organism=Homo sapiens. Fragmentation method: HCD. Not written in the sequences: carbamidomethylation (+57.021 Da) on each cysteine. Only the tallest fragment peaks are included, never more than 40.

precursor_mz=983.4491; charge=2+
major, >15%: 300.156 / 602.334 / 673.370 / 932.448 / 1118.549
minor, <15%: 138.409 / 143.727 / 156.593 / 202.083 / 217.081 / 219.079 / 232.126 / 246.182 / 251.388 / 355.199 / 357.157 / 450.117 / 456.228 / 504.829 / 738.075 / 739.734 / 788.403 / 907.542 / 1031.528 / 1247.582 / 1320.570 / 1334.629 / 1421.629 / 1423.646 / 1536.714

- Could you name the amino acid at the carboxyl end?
  Lysine, i.e. K.

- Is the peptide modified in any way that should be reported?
  No, none to report.

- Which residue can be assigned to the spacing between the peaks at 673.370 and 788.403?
  The match is aspartate (D): gap 115.033, residue mass 115.027.

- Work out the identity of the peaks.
  246.182 -> y2; 602.334 -> y5; 673.370 -> y6; 788.403 -> y7; 932.448 -> y9; 1031.528 -> y10; 1118.549 -> y11; 1247.582 -> y12; 1334.629 -> y13; 300.156 -> b3; 202.083 -> internal-NS; 217.081 -> internal-SE; 357.157 -> internal-PCV; 456.228 -> internal-PCVV

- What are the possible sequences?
  LADMNSSESVGSDAPCVVK
Assignment confidence: 99%
Competing matches: none in contention

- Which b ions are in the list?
  b3.

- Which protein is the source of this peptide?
  Serine/threonine-protein kinase VRK1 (VRK1, Q99986), residues 53 to 71.